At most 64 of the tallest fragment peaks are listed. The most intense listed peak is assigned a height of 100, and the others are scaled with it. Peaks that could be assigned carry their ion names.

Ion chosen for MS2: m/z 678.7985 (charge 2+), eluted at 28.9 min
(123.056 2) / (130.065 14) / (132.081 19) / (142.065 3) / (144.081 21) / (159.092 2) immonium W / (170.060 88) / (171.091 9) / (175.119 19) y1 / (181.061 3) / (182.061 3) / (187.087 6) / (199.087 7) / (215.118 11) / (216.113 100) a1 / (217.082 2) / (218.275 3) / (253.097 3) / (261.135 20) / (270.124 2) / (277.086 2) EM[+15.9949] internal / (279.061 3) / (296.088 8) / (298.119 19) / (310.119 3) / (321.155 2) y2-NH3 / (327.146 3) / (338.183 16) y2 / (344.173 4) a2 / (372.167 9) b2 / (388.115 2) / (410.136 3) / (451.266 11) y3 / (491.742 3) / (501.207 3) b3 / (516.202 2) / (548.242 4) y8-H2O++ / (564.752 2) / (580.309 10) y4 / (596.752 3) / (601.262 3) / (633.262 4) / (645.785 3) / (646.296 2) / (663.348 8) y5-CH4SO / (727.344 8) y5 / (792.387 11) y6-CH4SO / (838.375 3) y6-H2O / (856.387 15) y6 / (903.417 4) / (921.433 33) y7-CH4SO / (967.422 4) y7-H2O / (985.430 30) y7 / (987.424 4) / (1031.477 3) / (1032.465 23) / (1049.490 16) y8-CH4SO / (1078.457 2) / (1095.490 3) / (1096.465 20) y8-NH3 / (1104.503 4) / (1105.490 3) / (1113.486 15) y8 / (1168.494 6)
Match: [+57.0215]-WQEEM[+15.9949]ELYR - good
Chemical formula: C59H85N15O20S
Calculated monoisotopic mass: 1355.5816 Da
Matched intensity: 51%
Bond coverage: 8 of 8
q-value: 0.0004
Precursor neutral mass: 1355.582 Da

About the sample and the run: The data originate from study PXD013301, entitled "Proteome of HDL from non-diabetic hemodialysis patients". The sample material stems from Homo sapiens. The study characterises the protein composition of HDL particles isolated from plasma of non-diabetic hemodialysis patients and compares it with HDL from healthy potential kidney donors. Label-free quantification identifies HDL proteins that are more or less abundant in hemodialysis patients. Conditions of this sample: material: HDL from plasma; clinical group: hemodialysis, non-diabetic. Proteins were cut into peptides with trypsin. The instrument was Q Exactive.